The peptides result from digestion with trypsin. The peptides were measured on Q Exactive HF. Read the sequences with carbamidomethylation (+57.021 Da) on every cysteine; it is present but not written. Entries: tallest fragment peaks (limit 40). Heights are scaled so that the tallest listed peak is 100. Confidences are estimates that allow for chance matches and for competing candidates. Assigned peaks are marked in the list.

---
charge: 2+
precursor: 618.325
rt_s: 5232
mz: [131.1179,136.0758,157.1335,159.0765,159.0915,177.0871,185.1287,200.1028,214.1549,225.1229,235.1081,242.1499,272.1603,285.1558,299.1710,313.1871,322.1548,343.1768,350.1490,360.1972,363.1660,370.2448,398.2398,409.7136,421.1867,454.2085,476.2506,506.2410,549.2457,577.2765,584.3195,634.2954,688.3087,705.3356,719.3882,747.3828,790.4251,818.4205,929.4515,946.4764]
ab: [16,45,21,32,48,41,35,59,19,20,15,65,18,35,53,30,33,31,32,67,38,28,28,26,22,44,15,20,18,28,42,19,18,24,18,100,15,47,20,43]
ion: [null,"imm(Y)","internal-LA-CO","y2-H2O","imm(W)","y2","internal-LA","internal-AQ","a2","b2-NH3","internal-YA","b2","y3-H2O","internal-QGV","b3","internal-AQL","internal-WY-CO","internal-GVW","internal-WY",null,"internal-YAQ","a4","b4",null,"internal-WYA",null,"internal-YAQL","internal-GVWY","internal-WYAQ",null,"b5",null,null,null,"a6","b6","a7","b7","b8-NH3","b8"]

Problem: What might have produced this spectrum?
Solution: {"IQGVWYAQLAS": "secure, 99%"}

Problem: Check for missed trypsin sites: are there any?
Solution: None were missed.